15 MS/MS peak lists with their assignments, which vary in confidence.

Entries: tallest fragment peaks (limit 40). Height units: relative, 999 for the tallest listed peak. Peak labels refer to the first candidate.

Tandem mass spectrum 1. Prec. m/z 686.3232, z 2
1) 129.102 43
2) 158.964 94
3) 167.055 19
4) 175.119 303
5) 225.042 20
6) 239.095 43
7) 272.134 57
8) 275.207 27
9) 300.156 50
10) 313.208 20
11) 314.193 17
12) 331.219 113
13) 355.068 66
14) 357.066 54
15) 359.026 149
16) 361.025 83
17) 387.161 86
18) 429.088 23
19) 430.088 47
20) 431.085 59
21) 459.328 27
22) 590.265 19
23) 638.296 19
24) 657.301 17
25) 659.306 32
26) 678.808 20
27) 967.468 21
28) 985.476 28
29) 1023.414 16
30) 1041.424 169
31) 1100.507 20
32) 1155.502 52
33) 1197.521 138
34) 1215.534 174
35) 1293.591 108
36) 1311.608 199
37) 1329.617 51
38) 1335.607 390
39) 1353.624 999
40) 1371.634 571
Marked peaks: 175.119 y(1) +R | 331.219 y(2) +R | 985.476 y(8) | 1100.507 y(9) +D | 1215.534 y(10) +D | 272.134 b(2) +RD | 387.161 b(3) +D | 1041.424 b(9) | 1197.521 b(10) +R | 313.208 y(2)-18 | 314.193 y(2)-17 | 967.468 y(8)-18 | 1023.414 b(9)-18 | 590.265 b(10)-18^2 | 1371.634 parent
Top candidate: RDDSYFAADRR
Chance of being right: 0.98
Runners-up: nothing close

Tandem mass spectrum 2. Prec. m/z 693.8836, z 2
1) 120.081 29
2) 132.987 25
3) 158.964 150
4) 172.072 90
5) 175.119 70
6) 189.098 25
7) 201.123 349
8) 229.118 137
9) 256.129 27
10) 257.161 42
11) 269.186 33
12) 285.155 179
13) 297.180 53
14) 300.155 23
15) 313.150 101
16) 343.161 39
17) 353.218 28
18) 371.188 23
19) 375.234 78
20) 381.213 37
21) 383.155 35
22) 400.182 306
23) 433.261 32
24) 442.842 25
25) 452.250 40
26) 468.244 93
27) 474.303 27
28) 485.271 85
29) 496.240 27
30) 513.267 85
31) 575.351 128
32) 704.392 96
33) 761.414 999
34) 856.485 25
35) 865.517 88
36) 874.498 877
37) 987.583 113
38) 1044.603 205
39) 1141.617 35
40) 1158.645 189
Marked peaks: 175.119 y(1) +R | 375.234 y(3) +TV | 474.303 y(4) +V | 575.351 y(5) +T | 704.392 y(6) +E | 761.414 y(7) +G | 381.213 y(7)^2 | 874.498 y(8) +L | 987.583 y(9) +L | 1044.603 y(10) +G | 1158.645 y(11) +N | 229.118 b(2) +DI | 343.161 b(3) +N | 400.182 b(4) +G | 513.267 b(5) +L | 257.161 y(2)-17 | 856.485 y(8)-18 | 1141.617 y(11)-17 | 383.155 b(4)-17 | 496.240 b(5)-17 | 201.123 a(2) | 485.271 a(5) | 172.072 internal NG | 285.155 internal ING | 300.155 internal LGE
Top candidate: DINGLLGETVTVR
Chance of being right: 0.99
Runners-up: nothing close

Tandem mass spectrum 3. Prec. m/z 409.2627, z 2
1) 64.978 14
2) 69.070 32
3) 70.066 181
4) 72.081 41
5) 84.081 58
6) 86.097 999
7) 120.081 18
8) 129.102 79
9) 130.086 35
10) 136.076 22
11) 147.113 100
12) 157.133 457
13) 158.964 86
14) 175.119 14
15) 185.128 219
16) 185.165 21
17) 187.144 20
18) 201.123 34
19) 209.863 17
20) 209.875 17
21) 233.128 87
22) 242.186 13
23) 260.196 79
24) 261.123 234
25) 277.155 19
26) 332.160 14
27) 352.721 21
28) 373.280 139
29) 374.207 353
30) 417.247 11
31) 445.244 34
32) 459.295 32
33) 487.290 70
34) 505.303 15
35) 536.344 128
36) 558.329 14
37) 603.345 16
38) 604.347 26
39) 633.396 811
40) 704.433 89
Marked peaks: 147.113 y(1) +K | 260.196 y(2) +L | 373.280 y(3) +L | 536.344 y(4) +Y | 633.396 y(5) +P | 704.433 y(6) +A | 352.721 y(6)^2 | 185.128 b(2) +IA | 445.244 b(4) +PY | 558.329 b(5) +L | 129.102 y(1)-18 | 130.086 y(1)-17 | 242.186 y(2)-18 | 157.133 a(2) | 417.247 a(4) | 233.128 internal PY-28 | 261.123 internal PY | 277.155 internal YL | 332.160 internal APY | 374.207 internal PYL | 487.290 internal PYLL | 70.066 imm(P) | 84.081 imm(K-17) | 86.097 imm(L/I) | 136.076 imm(Y)
Top candidate: IAPYLLK
Chance of being right: 0.99
Runners-up: nothing close

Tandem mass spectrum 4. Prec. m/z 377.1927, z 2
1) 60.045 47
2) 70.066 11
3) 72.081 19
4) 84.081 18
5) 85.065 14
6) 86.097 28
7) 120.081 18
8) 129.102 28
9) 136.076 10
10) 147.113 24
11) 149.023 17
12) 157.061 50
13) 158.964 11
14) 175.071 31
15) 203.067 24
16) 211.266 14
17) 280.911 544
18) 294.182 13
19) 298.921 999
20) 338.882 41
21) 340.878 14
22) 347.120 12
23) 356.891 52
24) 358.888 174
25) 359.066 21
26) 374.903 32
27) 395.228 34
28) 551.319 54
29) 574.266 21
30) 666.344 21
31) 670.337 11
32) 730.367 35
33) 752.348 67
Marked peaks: 147.113 y(1) +K | 294.182 y(2) +F | 395.228 y(3) +T | 551.319 y(5) +GV | 666.344 y(6) +D | 203.067 b(2) +SD | 129.102 y(1)-18 | 60.045 a(1) | 175.071 a(2) | 72.081 imm(V) | 84.081 imm(K-17) | 120.081 imm(F)
Top candidate: SDGVTFK
Chance of being right: 0.90
Runners-up: nothing close

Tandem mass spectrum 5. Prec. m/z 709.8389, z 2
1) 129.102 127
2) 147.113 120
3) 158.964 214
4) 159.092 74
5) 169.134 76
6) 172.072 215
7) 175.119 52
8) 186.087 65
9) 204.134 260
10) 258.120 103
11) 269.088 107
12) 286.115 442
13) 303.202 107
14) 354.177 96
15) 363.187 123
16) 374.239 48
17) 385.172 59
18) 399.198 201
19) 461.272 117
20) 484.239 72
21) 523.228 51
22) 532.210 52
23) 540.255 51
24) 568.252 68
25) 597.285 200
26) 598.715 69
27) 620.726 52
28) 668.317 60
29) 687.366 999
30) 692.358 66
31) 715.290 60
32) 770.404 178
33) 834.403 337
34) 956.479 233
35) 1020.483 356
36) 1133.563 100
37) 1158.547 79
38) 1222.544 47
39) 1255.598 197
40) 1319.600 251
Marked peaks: 147.113 y(1) +K | 204.134 y(2) +G | 303.202 y(3) +V | 374.239 y(4) +A | 461.272 y(5) +S | 687.366 y(7) +PE | 834.403 y(8) +M(+15.99) | 1020.483 y(9) +W | 1133.563 y(10) +L | 172.072 b(2) +NG | 286.115 b(3) +N | 399.198 b(4) +L | 129.102 y(1)-18 | 770.404 y(8)-64 | 956.479 y(9)-64 | 269.088 b(3)-17 | 568.252 b(5)-17 | 668.317 b(6)-64 | 715.290 b(6)-17 | 258.120 a(3) | 385.172 internal PESA | 484.239 internal PESAV | 159.092 imm(W)
Top candidate: NGNLWM(+15.99)PESAVGK
Chance of being right: 0.99
Runners-up: nothing close

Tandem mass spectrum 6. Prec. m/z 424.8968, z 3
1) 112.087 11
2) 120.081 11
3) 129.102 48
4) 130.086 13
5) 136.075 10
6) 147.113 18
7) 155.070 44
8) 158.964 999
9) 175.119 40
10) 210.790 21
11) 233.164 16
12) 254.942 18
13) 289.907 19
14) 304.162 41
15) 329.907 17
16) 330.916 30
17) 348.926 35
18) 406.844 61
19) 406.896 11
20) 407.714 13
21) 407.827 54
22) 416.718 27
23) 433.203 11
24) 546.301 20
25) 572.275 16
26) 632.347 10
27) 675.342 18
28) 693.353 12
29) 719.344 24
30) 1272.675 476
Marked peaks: 175.119 y(1) +R | 632.347 y(5) | 1272.675 parent | 112.087 imm(R-17)
Top candidate: REGGIGANTKNR
Chance of being right: 0.60
Runners-up: nothing close

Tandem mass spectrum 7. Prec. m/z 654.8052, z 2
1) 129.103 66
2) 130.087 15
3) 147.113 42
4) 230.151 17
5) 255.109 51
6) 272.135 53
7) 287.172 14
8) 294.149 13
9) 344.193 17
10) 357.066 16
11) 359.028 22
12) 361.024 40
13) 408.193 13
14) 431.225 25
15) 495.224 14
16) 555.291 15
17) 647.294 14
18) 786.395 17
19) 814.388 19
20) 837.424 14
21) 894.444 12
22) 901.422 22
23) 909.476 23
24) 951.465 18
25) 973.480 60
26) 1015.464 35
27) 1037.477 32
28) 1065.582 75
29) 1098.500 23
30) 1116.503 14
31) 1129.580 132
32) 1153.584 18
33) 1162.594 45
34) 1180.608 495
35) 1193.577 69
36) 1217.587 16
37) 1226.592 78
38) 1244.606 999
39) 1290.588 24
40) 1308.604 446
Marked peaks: 147.113 y(1) +K | 294.149 y(2) +M(+15.99) | 408.193 y(4) +GG | 495.224 y(5) +S | 1037.477 y(10) | 1193.577 y(11) +R | 272.135 b(2) +DR | 814.388 b(7) | 901.422 b(8) +S | 1015.464 b(10) +GG | 129.103 y(1)-18 | 130.087 y(1)-17 | 230.151 y(2)-64 | 287.172 y(3)-64 | 344.193 y(4)-64 | 431.225 y(5)-64 | 973.480 y(10)-64 | 1129.580 y(11)-64 | 255.109 b(2)-17 | 837.424 b(8)-64 | 894.444 b(9)-64 | 951.465 b(10)-64 | 1098.500 b(11)-64 | 786.395 a(7) | 1308.604 parent
Top candidate: DRPAM(+15.99)NLSGGM(+15.99)K
Chance of being right: 0.90
Runners-up: nothing close

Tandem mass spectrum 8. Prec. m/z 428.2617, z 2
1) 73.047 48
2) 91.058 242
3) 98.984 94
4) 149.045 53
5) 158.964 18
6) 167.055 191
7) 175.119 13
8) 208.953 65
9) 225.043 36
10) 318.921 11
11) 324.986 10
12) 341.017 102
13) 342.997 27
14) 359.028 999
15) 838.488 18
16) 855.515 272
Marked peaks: 175.119 y(1) +R | 855.515 parent
Top candidate: RLPQVSR
Chance of being right: 0.60
Runners-up: nothing close

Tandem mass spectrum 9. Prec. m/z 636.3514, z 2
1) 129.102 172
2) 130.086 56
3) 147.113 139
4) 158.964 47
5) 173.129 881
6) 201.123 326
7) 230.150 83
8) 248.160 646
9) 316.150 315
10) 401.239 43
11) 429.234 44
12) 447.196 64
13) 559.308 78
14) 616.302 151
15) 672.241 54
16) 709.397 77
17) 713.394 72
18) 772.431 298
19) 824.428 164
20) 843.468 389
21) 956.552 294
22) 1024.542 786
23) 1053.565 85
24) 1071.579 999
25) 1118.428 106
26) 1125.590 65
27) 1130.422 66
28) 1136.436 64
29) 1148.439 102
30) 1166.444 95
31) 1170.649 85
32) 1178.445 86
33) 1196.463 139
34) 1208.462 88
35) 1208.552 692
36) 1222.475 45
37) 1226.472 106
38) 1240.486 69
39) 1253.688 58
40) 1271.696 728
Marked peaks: 147.113 y(1) +K | 248.160 y(2) +T | 559.308 y(5) +PVD | 772.431 y(7) +GR | 843.468 y(8) +A | 956.552 y(9) +L | 1071.579 y(10) +D | 1170.649 y(11) +V | 201.123 b(2) +TV | 316.150 b(3) +D | 429.234 b(4) +L | 713.394 b(7) +AGR | 1024.542 b(10) +PVD | 1125.590 b(11) +T | 129.102 y(1)-18 | 130.086 y(1)-17 | 230.150 y(2)-18 | 1053.565 y(10)-18 | 173.129 a(2) | 401.239 a(4) | 1271.696 parent
Top candidate: TVDLAGRPVDTK
Chance of being right: 0.99
Runners-up: nothing close

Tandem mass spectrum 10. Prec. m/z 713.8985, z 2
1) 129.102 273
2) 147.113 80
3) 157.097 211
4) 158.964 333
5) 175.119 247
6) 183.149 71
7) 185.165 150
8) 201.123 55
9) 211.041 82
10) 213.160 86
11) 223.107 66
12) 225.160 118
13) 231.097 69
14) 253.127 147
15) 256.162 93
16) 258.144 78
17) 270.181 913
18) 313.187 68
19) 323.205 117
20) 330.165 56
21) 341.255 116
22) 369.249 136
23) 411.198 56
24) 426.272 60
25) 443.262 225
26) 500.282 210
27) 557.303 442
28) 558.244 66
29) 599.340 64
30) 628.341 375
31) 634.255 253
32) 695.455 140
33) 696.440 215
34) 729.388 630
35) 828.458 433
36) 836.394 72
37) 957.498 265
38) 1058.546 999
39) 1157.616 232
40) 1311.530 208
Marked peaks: 147.113 y(1) +K | 443.262 y(4) +PAQ | 500.282 y(5) +G | 557.303 y(6) +G | 628.341 y(7) +A | 729.388 y(8) +T | 828.458 y(9) +V | 957.498 y(10) +E | 1058.546 y(11) +T | 1157.616 y(12) +V | 157.097 b(2) +GV | 270.181 b(3) +L | 369.249 b(4) +V | 599.340 b(6) +TE | 258.144 y(2)-17 | 129.102 a(2) | 341.255 a(4) | 185.165 internal VL-28 | 201.123 internal VT | 213.160 internal VL | 231.097 internal TE | 330.165 internal VTE
Top candidate: GVLVTEVTAGGPAQK
Chance of being right: 0.99
Runners-up: nothing close

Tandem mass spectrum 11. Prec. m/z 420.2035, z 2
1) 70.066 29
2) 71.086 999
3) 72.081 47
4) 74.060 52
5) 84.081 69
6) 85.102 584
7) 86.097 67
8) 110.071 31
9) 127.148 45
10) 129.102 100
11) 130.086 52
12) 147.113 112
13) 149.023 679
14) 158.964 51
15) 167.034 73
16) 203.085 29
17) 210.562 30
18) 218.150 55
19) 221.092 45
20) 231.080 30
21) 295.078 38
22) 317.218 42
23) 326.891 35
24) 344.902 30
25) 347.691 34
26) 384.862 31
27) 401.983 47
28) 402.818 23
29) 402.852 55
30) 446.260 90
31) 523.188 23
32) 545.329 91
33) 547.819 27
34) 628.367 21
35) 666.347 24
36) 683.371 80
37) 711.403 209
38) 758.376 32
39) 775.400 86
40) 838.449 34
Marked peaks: 147.113 y(1) +K | 218.150 y(2) +A | 317.218 y(3) +V | 446.260 y(4) +E | 545.329 y(5) +V | 295.078 b(2) +M(+15.99)M(+15.99) | 523.188 b(4) +VE | 129.102 y(1)-18 | 130.086 y(1)-17 | 628.367 y(6)-64 | 231.080 b(2)-64 | 72.081 imm(V) | 84.081 imm(K-17)
Top candidate: M(+15.99)M(+15.99)VEVAK
Chance of being right: 0.90
Runners-up: nothing close

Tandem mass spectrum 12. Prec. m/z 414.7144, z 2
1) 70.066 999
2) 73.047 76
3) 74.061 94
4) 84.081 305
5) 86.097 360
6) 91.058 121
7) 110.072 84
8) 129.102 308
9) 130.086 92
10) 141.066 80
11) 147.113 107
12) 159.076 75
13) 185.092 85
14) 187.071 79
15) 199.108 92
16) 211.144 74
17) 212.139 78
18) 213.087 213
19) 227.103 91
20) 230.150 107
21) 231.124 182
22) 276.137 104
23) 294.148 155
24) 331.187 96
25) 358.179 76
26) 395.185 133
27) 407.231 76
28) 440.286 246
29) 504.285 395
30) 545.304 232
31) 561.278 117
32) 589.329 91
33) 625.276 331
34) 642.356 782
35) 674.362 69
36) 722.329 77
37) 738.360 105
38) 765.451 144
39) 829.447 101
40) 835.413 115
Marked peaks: 545.304 y(5) | 642.356 y(6) +P | 187.071 b(2) +AD | 159.076 a(2) | 70.066 imm(P) | 86.097 imm(L/I)
Top candidate: ADPEAIGR
Chance of being right: 0.90
Runners-up: nothing close

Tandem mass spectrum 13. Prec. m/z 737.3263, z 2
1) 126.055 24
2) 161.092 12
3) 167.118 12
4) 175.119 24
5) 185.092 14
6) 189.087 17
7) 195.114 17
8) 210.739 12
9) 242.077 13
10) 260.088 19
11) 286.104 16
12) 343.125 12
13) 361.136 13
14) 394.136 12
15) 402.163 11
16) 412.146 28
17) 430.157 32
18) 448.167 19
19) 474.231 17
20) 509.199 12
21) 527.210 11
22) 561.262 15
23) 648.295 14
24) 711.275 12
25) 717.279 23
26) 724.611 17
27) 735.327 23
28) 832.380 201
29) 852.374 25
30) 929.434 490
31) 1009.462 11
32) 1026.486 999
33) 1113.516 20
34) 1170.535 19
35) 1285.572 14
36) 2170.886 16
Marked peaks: 175.119 y(1) +R | 474.231 y(4) +PSD | 561.262 y(5) +S | 648.295 y(6) +S | 735.327 y(7) +S | 832.380 y(8) +P | 929.434 y(9) +P | 1026.486 y(10) +P | 1113.516 y(11) +S | 1170.535 y(12) +G | 1285.572 y(13) +D | 189.087 b(2) +ST | 361.136 b(4) +DG | 448.167 b(5) +S | 1009.462 y(10)-17 | 286.104 b(3)-18 | 343.125 b(4)-18 | 430.157 b(5)-18 | 527.210 b(6)-18 | 161.092 a(2) | 167.118 internal PP-28 | 185.092 internal SP | 195.114 internal PP | 242.077 internal DGS-18 | 260.088 internal DGS
Top candidate: STDGSPPPSSSPSDR
Chance of being right: 0.99
Runners-up: nothing close

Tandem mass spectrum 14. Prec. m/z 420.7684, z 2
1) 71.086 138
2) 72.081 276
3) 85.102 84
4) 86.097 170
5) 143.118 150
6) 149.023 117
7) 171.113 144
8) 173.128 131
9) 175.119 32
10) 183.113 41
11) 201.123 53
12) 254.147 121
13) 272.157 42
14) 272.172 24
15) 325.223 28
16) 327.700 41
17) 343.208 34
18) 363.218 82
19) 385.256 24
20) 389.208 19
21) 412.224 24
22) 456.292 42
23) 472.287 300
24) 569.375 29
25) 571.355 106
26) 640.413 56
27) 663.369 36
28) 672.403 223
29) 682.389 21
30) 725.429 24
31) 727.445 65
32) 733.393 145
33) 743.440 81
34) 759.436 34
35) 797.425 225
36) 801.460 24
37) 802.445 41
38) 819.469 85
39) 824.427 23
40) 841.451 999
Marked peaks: 175.119 y(1) +R | 343.208 y(3) +PA | 456.292 y(4) +I | 569.375 y(5) +I | 640.413 y(6) +A | 727.445 y(7) +S | 201.123 b(2) +IS | 272.157 b(3) +A | 183.113 b(2)-18 | 254.147 b(3)-18 | 173.128 a(2) | 86.097 imm(L/I)
Top candidate: ISAIIPAR
Chance of being right: 0.99
Runners-up: nothing close

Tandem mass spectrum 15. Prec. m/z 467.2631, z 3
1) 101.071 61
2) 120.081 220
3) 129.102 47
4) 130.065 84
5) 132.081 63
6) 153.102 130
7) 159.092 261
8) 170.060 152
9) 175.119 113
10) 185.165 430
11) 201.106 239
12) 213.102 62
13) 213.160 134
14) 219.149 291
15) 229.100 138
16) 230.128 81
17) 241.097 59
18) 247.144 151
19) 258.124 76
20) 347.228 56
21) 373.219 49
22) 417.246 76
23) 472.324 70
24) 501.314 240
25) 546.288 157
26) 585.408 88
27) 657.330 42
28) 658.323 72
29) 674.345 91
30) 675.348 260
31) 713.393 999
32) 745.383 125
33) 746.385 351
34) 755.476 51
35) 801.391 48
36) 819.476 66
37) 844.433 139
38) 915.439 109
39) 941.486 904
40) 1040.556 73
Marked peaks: 175.119 y(1) +R | 373.219 y(3) +PT | 501.314 y(4) +K | 713.393 y(6) +PD | 844.433 y(7) +M | 941.486 y(8) +P | 1040.556 y(9) +V | 213.160 b(2) +IV | 185.165 a(2) | 201.106 internal PM-28 | 219.149 internal VF-28 | 229.100 internal PM | 247.144 internal VF | 120.081 imm(F)
Top candidate: IVFVPMPDKPTR
Chance of being right: 0.99
Runners-up: nothing close

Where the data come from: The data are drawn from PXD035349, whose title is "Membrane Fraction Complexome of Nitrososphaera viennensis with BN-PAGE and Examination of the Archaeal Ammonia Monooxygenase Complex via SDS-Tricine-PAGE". organism=Nitrososphaera viennensis EN76. The study characterises the membrane protein complexes of the ammonia-oxidizing archaeon Nitrososphaera viennensis to determine the subunit composition of the ammonia monooxygenase (AMO) complex. Membrane proteins from bioreactor-grown cells were separated by blue native PAGE, and gel bands were analysed by proteomics. The main AMO band was further resolved by SDS-Tricine-PAGE, and an AmoC band was digested with trypsin, chymotrypsin or GluC to distinguish AmoC homologs. Protease: trypsin. MS used: Q Exactive HF. Fragments with a clear isotope pattern were recalculated as singly charged ions.